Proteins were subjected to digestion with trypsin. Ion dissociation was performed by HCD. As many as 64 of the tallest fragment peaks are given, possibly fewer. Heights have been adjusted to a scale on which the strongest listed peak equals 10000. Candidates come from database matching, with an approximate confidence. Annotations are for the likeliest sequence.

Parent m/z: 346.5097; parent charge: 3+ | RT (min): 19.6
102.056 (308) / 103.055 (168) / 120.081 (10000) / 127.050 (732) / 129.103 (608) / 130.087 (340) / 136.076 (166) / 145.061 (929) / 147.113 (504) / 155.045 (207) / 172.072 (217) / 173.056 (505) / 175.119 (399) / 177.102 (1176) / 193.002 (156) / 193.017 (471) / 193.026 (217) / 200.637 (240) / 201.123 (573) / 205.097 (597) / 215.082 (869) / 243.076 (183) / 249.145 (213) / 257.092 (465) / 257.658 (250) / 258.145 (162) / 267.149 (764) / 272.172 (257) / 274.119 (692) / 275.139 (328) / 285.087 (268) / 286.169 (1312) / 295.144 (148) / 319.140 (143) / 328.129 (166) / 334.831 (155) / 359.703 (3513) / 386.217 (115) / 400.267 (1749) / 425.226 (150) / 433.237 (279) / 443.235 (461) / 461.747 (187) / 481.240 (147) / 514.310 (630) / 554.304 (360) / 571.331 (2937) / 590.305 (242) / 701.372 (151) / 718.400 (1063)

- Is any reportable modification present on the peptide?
  No reportable modification.

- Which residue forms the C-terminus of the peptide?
  Lysine (K).

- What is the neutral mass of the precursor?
  Neutral mass: 1036.507 Da; formula: (m/z − 1.00728) × 3.

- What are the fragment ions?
  120.081 = immonium F; 129.103 = y1-H2O; 130.087 = y1-NH3; 145.061 = a2; 147.113 = y1; 155.045 = b2-H2O; 172.072 = internal GN; 173.056 = b2; 177.102 = internal GF-CO; 200.637 = y3++; 205.097 = internal GF; 249.145 = y4-NH3++; 257.658 = y4++; 267.149 = internal FF-CO; 286.169 = y5++; 295.144 = internal FF; 319.140 = internal FGN; 359.703 = y6++; 400.267 = y3; 425.226 = internal GNPR; 433.237 = y7++; 461.747 = y8++; 514.310 = y4; 554.304 = y5-NH3; 571.331 = y5; 701.372 = y6-NH3; 718.400 = y6

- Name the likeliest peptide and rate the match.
  DGFFGNPRK, probability 0.99

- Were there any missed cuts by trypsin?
  missed=1; after R8.

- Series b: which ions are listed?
  b2.

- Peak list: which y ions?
  y1, y3, y4, y5, y6, y7 and y8.

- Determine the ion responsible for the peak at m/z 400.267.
  Ion y3 is the peak at m/z 400.267: the last 3 residues (PRK), charge 1+.